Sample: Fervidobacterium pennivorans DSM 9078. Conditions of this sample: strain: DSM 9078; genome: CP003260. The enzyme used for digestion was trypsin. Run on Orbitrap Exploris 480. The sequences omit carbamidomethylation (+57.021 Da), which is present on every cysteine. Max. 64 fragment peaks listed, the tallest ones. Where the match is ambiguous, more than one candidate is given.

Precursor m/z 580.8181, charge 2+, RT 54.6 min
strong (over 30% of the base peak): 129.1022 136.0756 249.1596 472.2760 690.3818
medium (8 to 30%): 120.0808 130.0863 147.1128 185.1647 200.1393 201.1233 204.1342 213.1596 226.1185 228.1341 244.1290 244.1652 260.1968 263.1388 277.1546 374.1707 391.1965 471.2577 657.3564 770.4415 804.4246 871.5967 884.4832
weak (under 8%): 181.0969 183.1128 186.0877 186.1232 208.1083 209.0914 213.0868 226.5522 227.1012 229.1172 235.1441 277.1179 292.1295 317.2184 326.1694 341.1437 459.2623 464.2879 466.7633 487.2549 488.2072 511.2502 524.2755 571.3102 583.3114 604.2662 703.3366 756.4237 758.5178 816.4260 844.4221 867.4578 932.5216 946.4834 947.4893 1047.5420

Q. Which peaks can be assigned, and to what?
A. y1 (147.11), y2 (204.13), y3 (317.22), y4 (464.29), y6 (690.38), y7 (804.42), y8 (932.52), y8²⁺ (466.76), y9 (1047.54), y9²⁺ (524.28), b2 (229.12), b4 (471.26), b7 (844.42), y1-H2O (129.10), y1-NH3 (130.09), y2-H2O (186.12), a2 (201.12), a7 (816.43), internal NPE (341.14), internal PEF (374.17), internal PEFI (487.25), immonium F (120.08)

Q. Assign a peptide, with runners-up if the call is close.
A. IDKNPEFIGK (0.99)

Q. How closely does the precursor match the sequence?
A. The theoretical m/z is 580.8191, which gives an error of -1.8 ppm.

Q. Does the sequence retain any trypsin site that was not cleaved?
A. 1 left uncut: after K3.